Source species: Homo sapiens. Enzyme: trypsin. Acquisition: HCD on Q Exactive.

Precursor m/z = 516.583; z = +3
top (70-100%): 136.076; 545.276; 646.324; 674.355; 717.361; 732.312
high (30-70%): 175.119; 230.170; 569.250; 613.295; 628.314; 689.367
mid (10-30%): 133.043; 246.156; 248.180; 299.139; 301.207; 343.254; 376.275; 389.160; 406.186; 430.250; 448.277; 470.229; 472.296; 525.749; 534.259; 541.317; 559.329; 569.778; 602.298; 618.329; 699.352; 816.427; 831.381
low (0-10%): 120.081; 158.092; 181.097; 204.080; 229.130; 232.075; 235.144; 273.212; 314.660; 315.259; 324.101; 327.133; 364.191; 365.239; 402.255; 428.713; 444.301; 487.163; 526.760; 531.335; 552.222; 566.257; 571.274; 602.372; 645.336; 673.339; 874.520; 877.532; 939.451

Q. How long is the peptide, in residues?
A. Residue count: 11.

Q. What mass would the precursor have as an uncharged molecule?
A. M = (m/z − 1.00728) × 3 = 1546.727 Da.

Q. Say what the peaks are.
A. y1 175.119; y2 246.156; y3 406.186; y4 569.250; y5 732.312; y6 831.381; b1 301.207; b2 430.250; b3 545.276; b4 646.324; b5 717.361; b6 816.427; y1-NH3 158.092; y2-NH3 229.130; y3-NH3 389.160; y4-NH3 552.222; b4-H2O 628.314; b5-H2O 699.352; a1 273.212; a2 402.255; a4 618.329; a5 689.367; int(C[Carbamidomethyl]A-CO) 204.080; int(C[Carbamidomethyl]A) 232.075; int(YY-CO) 299.139; int(YC[Carbamidomethyl]) 324.101; int(YY) 327.133; int(YYC[Carbamidomethyl]) 487.163; immonium C(cam) 133.043; immonium Y 136.076; intact tag 230.170

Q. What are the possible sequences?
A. [TMT6plex]-AEDTAVYYC[Carbamidomethyl]AR
Probability correct: 0.99

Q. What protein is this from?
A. Immunoglobulin heavy variable 7-4-1 (IGHV7-4-1, A0A0J9YVY3), residues 107 to 117 (not unique: other genes encoding it, 10).

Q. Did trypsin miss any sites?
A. Zero.